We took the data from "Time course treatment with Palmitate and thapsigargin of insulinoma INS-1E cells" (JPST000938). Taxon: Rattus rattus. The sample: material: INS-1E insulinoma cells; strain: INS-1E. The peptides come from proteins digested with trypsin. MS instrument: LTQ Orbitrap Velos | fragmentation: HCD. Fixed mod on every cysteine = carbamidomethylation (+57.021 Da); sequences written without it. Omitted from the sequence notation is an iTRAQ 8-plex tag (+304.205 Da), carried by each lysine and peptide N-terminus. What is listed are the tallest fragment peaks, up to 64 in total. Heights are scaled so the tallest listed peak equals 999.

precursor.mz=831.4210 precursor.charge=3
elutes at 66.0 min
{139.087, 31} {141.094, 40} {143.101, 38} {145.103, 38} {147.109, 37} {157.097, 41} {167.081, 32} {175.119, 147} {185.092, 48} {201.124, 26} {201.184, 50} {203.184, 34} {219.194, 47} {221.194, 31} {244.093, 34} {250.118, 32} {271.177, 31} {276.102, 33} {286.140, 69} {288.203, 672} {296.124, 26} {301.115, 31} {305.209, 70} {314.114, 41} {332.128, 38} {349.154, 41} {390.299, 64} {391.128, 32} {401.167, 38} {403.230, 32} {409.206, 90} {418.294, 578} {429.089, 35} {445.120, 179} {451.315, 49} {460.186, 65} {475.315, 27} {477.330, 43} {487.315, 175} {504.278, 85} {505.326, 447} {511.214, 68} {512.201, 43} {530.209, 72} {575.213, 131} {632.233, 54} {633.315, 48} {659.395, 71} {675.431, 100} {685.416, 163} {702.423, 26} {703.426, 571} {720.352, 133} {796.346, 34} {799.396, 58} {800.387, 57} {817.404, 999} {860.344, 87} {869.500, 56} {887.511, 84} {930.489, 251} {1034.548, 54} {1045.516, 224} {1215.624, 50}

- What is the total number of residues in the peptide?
  A total of 20 residues.

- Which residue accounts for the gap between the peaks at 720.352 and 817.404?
  Observed 97.052, residue mass 97.053, matched to proline (P).

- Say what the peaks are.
  175.119 [y1]; 288.203 [y2]; 403.230 [y3]; 504.278 [y4]; 633.315 [y5]; 720.352 [y6]; 817.404 [y7]; 409.206 [y7++]; 930.489 [y8]; 1045.516 [y9]; 1215.624 [y11]; 418.294 [b1]; 505.326 [b2]; 703.426 [b4]; 887.511 [b6]; 1034.548 [b7]; 271.177 [y2-NH3]; 799.396 [y7-H2O]; 487.315 [b2-H2O]; 685.416 [b4-H2O]; 869.500 [b6-H2O]; 390.299 [a1]; 477.330 [a2]; 675.431 [a4]; 157.097 [SP-CO internal]; 167.081 [SP-H2O internal]; 185.092 [SP internal]; 244.093 [QD internal]; 276.102 [M[Oxidation]Q internal]; 286.140 [SPT internal]; 301.115 [QDG internal]; 314.114 [PSM[Oxidation]-H2O internal]; 332.128 [PSM[Oxidation] internal]; 391.128 [M[Oxidation]QD internal]; 401.167 [DGLD internal]; 460.186 [PSM[Oxidation]Q internal]; 530.209 [PSETD internal]; 575.213 [PSM[Oxidation]QD internal]; 632.233 [PSM[Oxidation]QDG internal]; 305.209 [cleaved tag]; 800.387 [y7-H2O M+1]

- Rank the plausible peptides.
  LSPTPSM[Oxidation]QDGLDLPSETDLR
Estimated confidence: 0.99

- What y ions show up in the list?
  y1, y2, y3, y4, y5, y6, y7, y8, y9 and y11.